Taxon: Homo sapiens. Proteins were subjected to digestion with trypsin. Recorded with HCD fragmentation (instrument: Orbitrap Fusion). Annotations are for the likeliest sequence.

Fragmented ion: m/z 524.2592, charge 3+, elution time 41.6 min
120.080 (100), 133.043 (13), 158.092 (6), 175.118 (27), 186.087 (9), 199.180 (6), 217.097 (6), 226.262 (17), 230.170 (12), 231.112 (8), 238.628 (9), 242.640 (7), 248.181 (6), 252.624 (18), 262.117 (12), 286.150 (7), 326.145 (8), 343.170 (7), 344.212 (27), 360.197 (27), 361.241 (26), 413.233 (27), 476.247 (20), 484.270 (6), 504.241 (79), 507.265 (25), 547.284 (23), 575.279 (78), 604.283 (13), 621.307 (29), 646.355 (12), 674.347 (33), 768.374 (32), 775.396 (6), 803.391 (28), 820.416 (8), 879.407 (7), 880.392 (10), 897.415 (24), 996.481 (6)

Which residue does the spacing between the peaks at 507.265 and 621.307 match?
That is a gap of 114.042, so it matches asparagine (N) (residue mass 114.043).

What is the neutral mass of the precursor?
M = (m/z − 1.00728) × 3 = 1569.756 Da.

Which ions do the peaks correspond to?
175.12 = y1 +R | 360.20 = y3 +GQ | 507.27 = y4 +F | 621.31 = y5 +N | 768.37 = y6 +F | 897.42 = y7 +E | 996.48 = y8 +V | 344.21 = b1 +(tmt)-N | 504.24 = b2 +C(cam) | 575.28 = b3 +A | 674.35 = b4 +V | 803.39 = b5 +E | 158.09 = y1-NH3 | 286.15 = y2-NH3 | 343.17 = y3-NH3 | 604.28 = y5-NH3 | 879.41 = y7-H2O | 880.39 = y7-NH3 | 476.25 = a2 | 547.28 = a3 | 646.36 = a4 | 775.40 = a5 | 186.09 = int. GQ | 262.12 = int. FN | 120.08 = immonium F | 133.04 = immonium C(cam) | 230.17 = whole tag

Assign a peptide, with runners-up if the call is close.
{"(tmt)-NC(cam)AVEFNFGQR": "99%"}

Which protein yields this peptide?
Heterogeneous nuclear ribonucleoprotein U-like protein 1 (HNRNPUL1, Q9BUJ2), residues 376 to 386.

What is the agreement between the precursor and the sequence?
With a calculated m/z of 524.2593, the error comes to -0.2 ppm.